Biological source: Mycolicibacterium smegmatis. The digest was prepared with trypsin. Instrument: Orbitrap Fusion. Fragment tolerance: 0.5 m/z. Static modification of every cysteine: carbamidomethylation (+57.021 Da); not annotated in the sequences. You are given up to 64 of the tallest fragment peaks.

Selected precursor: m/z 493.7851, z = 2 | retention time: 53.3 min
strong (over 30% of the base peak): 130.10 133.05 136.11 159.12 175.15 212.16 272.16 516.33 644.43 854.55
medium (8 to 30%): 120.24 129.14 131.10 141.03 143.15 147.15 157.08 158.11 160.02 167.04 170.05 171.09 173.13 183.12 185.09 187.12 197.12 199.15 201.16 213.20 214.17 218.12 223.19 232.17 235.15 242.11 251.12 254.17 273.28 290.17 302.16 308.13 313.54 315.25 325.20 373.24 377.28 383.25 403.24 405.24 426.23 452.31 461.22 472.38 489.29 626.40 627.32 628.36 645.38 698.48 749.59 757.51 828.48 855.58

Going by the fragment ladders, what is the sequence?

Precursor m/z 493.7851, charge 2+, neutral mass 985.556 Da.

The y series is read from the C-terminus and starts from water plus a proton (19.018):
y1 175.15: +156.13 = R
y2 290.17: +115.02 = D
y3 403.24: +113.07 = L/I
y4 516.33: +113.09 = L/I
y5 644.43: +128.10 = K/Q
y6 757.51: +113.08 = L/I
y7 828.48: +70.97 = A
MH+ - last y ion: 158.08 = tentatively A + S, or G + T, order unknown

These singly charged ions give only part of the sequence: [158.08 Da]AL(K/Q)LLDR. Each L may be isoleucine.

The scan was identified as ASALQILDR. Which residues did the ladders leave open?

158.08 Da is AS, whose residues add up to 158.069.
Calculated mass 985.556 Da; observed 985.556 Da.

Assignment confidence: firm, 99%
Matched peaks: {"141.03": "b2-18", "159.12": "b2", "175.15": "y1", "212.16": "b3-18", "272.16": "y2-18", "290.17": "y2", "325.20": "b4-18", "403.24": "y3", "516.33": "y4", "626.40": "y5-18", "644.43": "y5", "645.38": "y5 isotope", "757.51": "y6", "828.48": "y7"}